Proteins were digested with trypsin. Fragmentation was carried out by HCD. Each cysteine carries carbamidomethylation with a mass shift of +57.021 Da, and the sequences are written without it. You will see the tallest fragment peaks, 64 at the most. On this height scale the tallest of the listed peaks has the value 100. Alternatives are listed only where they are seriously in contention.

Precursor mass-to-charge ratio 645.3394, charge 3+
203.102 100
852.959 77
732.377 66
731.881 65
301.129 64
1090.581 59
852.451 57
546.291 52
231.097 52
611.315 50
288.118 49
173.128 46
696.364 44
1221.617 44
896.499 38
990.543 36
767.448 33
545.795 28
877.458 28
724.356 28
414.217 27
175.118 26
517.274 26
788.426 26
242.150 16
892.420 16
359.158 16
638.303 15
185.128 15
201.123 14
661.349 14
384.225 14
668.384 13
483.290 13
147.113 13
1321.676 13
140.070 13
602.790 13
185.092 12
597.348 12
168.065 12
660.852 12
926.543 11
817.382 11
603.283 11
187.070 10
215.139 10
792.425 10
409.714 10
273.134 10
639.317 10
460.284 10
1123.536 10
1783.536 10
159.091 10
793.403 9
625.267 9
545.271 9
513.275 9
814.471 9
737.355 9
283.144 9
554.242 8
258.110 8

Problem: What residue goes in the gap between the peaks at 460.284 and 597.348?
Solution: The peaks are 137.064 apart, matching histidine (H) with residue mass 137.059.

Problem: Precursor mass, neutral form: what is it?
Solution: 1932.996 Da = 3 × (m/z − 1.00728).

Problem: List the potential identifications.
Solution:
1. TEGALAAVMGHEVAHATLR (probable)

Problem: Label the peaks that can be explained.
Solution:
ion	m/z
y1+	175.118
y4+	460.284
y5+	597.348
y6+	668.384
y7+	767.448
y7++	384.225
y8+	896.499
y9++	517.274
y10+	1090.581
y10++	545.795
y11+	1221.617
y11++	611.315
y12++	660.852
y13++	696.364
y14++	731.881
y15++	788.426
y17++	852.451
b2+	231.097
b3+	288.118
b4+	359.158
y11-NH3++	602.790
a2+	203.102
AL internal	185.128
EG internal	187.070
TL internal	215.139
GAL internal	242.150
EGA internal	258.110
y12++ 13C	661.349
y14++ 13C	732.377
y17++ 13C	852.959

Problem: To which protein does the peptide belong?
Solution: Peptidase M48 domain-containing protein (B9G79_08795, A0A1Z3N889, Bdellovibrio bacteriovorus), residues 118 to 136 (shared; other genes: 1).